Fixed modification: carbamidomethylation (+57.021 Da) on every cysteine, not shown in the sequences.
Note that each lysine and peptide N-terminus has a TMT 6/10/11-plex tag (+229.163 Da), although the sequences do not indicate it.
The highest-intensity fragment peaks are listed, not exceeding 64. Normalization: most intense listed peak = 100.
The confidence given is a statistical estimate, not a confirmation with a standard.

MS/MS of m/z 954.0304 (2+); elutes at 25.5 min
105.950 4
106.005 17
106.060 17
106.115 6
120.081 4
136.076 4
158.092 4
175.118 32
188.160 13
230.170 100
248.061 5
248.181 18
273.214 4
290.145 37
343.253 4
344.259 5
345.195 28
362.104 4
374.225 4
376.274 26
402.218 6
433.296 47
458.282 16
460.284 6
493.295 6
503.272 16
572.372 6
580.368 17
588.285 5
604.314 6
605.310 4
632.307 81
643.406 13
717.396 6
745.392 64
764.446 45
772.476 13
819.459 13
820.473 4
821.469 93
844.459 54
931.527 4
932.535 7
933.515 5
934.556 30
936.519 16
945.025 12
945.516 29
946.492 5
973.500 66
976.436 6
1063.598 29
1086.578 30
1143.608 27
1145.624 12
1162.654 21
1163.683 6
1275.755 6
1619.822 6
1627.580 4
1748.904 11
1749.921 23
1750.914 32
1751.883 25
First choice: DGTEIVELGPSFGK
P(correct): 0.99
Formula: C80[13C]8H141N17[15N]2O27 | Matched intensity: 68% | Cleavages seen: 12 of 13 | Order not fixed by the main ion series: P10-S11
Labelled peaks: y1 = 376.274, y2 = 433.296, y3 = 580.368, y5 = 764.446, y6 = 821.469, y7 = 934.556, y8 = 1063.598, y9 = 1162.654, y10 = 1275.755, b1 = 345.195, b2 = 402.218, b3 = 503.272, b4 = 632.307, b5 = 745.392, b6 = 844.459, b7 = 973.500, b8 = 1086.578, b9 = 1143.608, y9-NH3 = 1145.624, a2 = 374.225, a4 = 604.314, a5 = 717.396, p-H2O²⁺ = 945.025, p-NH3²⁺ = 945.516, imm(F) = 120.081, intact tag = 230.170

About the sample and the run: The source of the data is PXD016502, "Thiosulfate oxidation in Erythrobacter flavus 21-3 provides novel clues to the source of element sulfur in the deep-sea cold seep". The sample material stems from Qipengyuania flava. The study asks how the cold-seep bacterium Erythrobacter flavus 21-3, which lacks the Sox complex, oxidises thiosulfate and makes zero-valent sulfur. TMT proteomics compared cells grown in 2216E medium with or without 40 mM thiosulfate, harvested at 18 h and 36 h, in three biological replicates. Candidate genes were then tested with knockout mutants. Conditions of this sample: strain: 21-3; genome: CP032228; material: cells; genotype: wild type; medium: 2216E marine broth in artificial seawater. The peptides result from digestion with trypsin. MS/MS on Q Exactive Plus, fragmentation by HCD.